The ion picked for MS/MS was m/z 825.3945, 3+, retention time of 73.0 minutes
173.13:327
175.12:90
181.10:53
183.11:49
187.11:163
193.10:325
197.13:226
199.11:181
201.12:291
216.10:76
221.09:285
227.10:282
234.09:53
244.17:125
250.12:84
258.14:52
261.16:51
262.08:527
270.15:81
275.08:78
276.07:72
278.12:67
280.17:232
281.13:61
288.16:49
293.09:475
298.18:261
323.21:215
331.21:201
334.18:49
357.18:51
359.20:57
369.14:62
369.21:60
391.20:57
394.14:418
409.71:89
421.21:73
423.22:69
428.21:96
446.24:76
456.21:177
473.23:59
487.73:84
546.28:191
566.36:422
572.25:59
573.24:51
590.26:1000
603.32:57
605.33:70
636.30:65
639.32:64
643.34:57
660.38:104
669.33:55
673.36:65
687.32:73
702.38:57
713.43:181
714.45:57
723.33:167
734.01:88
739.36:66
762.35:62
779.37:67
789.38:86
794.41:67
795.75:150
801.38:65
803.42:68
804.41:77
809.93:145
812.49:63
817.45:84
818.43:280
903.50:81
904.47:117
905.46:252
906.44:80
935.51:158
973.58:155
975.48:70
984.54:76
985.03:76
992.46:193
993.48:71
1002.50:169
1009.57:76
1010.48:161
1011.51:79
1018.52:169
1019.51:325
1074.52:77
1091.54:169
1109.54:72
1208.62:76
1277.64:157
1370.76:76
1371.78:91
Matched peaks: 293.09 is y2, 394.14 is y3, 590.26 is y5, 216.10 is b2, 473.23 is b5, 636.30 is b6, 723.33 is b7, 1010.48 is b10, 1109.54 is b11, 1208.62 is b12, 275.08 is y2-18, 276.07 is y2-17, 572.25 is y5-18, 573.24 is y5-17, 456.21 is b5-17, 992.46 is b10-18, 1091.54 is b11-18, 1277.64 is b13-18, 258.14 is int. SGL, 270.15 is int. SLS-18, 280.17 is int. PVT-18, 288.16 is int. SLS, 298.18 is int. PVT, 334.18 is int. GLY, 421.21 is int. SGLY
Candidate: QSSGLYSLSSVVSVTSSSQPVTC[Carbamidomethyl]N
Probability: 90%
Formula: C102H168N28O41S | Error: -1.0 ppm | Matched intensity: 32% | Backbone bonds with an ion: 10 of 23 | Order not shown by the fragments: Q1-S2, S3-L5, L8-S10, S13-Q19, P20-V21, C23-N24

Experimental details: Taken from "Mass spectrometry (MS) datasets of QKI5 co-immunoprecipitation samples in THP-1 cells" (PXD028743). Species: Homo sapiens. Experimental condition: strain: THP-1; material: nuclear lysate; treatment: anti-QKI5 immunoprecipitation. The digesting enzyme was trypsin. Recorded with HCD fragmentation (instrument: Q Exactive).